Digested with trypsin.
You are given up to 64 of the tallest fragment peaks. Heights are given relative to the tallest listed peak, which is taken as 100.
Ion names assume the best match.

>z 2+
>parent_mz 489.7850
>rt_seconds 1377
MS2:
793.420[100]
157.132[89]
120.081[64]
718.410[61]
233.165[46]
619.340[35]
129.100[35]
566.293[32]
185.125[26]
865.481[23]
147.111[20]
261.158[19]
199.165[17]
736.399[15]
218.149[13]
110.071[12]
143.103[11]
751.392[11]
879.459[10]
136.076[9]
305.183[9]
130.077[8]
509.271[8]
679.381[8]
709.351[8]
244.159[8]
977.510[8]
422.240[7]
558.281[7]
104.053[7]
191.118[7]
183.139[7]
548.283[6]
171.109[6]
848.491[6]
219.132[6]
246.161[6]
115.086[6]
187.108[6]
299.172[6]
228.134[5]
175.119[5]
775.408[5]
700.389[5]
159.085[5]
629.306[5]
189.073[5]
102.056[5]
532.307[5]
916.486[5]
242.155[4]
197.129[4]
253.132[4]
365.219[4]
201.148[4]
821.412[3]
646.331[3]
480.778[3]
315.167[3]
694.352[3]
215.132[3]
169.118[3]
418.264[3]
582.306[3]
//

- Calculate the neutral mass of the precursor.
  977.555 Da [(m/z − 1.00728) × 2].

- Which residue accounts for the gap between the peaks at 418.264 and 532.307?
  Spacing 114.043 -> asparagine (N), residue mass 114.043.

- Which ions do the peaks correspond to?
  120.081 immonium F, 147.111 y1+, 218.149 y2+, 233.165 a2+, 261.158 b2+, 305.183 y3+, 315.167 internal SNL, 418.264 y4+, 480.778 p-H2O++, 532.307 y5+, 619.340 y6+, 700.389 y7-H2O+, 718.410 y7+, 865.481 y8+

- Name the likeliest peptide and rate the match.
  LFVSNLSAK
Certainty: 99%

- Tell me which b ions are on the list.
  b2.

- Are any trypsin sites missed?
  No missed cleavages.